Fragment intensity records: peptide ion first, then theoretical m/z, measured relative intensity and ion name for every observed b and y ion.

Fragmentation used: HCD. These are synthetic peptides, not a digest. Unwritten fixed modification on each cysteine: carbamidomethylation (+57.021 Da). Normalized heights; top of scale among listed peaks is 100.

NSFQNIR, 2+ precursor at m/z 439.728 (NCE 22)
175.119	10	y1
202.082	36	b2
265.656	3	y4^2
288.203	6	y2
339.190	18	y5^2
349.151	14	b3
382.706	17	y6^2
402.246	30	y3
477.209	2	b4
530.305	76	y4
677.373	100	y5
704.336	1	b6
764.405	20	y6

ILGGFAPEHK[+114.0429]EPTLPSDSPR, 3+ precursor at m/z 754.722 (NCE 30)
175.119	2	y1
227.175	13	b2
272.172	2	y2
284.197	2	b3
329.661	6	y6^2
341.218	1	b4
359.204	12	y3
386.203	1	y7^2
485.254	3	y9^2
561.263	2	y5
647.333	1	b11^2
658.315	35	y6
739.373	11	y12^2
746.383	3	b13^2
771.400	5	y7
852.421	39	y14^2
872.447	5	y8
887.940	15	y15^2
961.474	9	y16^2
969.500	28	y9
989.984	8	y17^2
1018.495	100	y18^2
1075.037	18	y19^2
1098.543	9	y10
1293.659	2	b11
1340.680	4	y11

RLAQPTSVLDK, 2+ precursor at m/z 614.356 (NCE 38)
147.113	65	y1
262.140	93	y2
270.192	3	b2
334.198	10	b6^2
341.230	12	b3
375.224	36	y3
377.714	1	b7^2
469.288	100	b4
474.292	6	y4
561.324	6	y5
566.341	1	b5
662.372	1	y6
667.389	19	b6
754.421	90	b7
759.425	9	y7
853.489	83	b8
966.573	26	b9
1081.600	51	b10

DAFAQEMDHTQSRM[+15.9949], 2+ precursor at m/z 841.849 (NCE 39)
166.053	12	y1
187.071	45	b2
322.154	4	y2
334.140	100	b3
405.177	31	b4
409.186	10	y3
533.235	3	b5
537.245	12	y4
638.293	16	y5
662.278	4	b6
675.282	3	y11^2
775.352	22	y6
793.319	2	b7
890.378	11	y7
1021.419	10	y8
1045.404	4	b9
1150.462	8	y9
1278.520	3	y10
1349.557	2	y11

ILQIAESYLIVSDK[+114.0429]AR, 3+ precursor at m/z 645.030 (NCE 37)
175.119	20	y1
227.175	24	b2
246.156	8	y2
345.680	2	y5^2
355.234	33	b3
395.214	2	y6^2
468.318	4	b4
488.294	39	y3
539.355	4	b5
603.321	20	y4
668.398	4	b6
690.353	100	y5
755.430	5	b7
789.421	91	y6
902.505	47	y7
918.493	3	b8
1015.589	17	y8
1031.577	1	b9
1178.653	4	y9
1265.685	5	y10
1394.727	2	y11
1465.765	3	y12

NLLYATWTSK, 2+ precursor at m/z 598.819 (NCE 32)
147.113	16	y1
228.134	74	b2
234.145	10	y2
335.193	25	y3
341.218	57	b3
428.714	1	y7^2
485.256	2	y8^2
521.272	22	y4
575.319	2	b5
622.320	26	y5
693.357	46	y6
856.420	100	y7
862.446	2	b7
969.504	78	y8
1050.526	3	b9
1082.588	1	y9